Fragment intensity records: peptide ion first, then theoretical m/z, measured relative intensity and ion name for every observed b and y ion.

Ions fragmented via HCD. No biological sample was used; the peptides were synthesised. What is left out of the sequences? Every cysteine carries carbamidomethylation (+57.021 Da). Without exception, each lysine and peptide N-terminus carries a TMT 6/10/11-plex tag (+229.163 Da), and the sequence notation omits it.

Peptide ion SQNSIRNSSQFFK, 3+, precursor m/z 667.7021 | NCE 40
317.202 = 24 (b1)
376.276 = 100 (y1)
445.261 = 18 (b2)
458.264 = 13 (b6++)
515.286 = 12 (b7++)
523.344 = 65 (y2)
559.304 = 44 (b3)
621.843 = 5 (y8++)
646.336 = 70 (b4)
666.347 = 27 (b10++)
670.413 = 57 (y3)
678.385 = 6 (y9++)
739.881 = 17 (b11++)
759.420 = 38 (b5)
778.923 = 11 (y11++)
798.471 = 21 (y4)
813.415 = 13 (b12++)
842.952 = 9 (y12++)
885.503 = 23 (y5)
972.535 = 17 (y6)
1086.578 = 20 (y7)
1331.687 = 6 (b10)

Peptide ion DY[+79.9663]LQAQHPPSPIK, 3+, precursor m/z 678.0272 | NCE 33
293.710 = 6 (y3++)
337.226 = 2 (y4++)
345.197 = 2 (b1)
376.276 = 7 (y1)
385.752 = 7 (y5++)
434.279 = 100 (y6++)
489.360 = 1 (y2)
502.808 = 6 (y7++)
583.266 = 18 (b7++)
586.413 = 14 (y3)
588.227 = 2 (b2)
631.792 = 4 (b8++)
673.445 = 6 (y4)
701.311 = 3 (b3)
723.834 = 1 (b10++)
770.497 = 16 (y5)
829.369 = 6 (b4)
867.550 = 22 (y6)
900.407 = 6 (b5)
1028.465 = 16 (b6)
1165.524 = 9 (b7)

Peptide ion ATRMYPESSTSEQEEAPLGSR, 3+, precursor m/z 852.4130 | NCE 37
175.119 = 41 (y1)
262.151 = 6 (y2)
265.158 = 11 (y5++)
279.682 = 21 (b3++)
301.207 = 9 (b1)
319.172 = 25 (y3)
345.202 = 8 (b4++)
426.734 = 17 (b5++)
432.257 = 15 (y4)
475.260 = 12 (b6++)
529.309 = 94 (y5)
539.781 = 36 (b7++)
600.346 = 100 (y6)
626.813 = 22 (b9++)
677.337 = 31 (b10++)
720.853 = 32 (b11++)
729.389 = 63 (y7)
785.374 = 66 (b12++)
849.404 = 53 (b13++)
858.432 = 64 (y8)
913.925 = 47 (b14++)
978.446 = 42 (b15++)
986.490 = 43 (y9)
1013.965 = 26 (b16++)
1078.555 = 11 (b7)
1115.533 = 15 (y10)
1191.060 = 9 (b20++)
1202.565 = 26 (y11)
1252.619 = 10 (b9)
1390.645 = 8 (y13)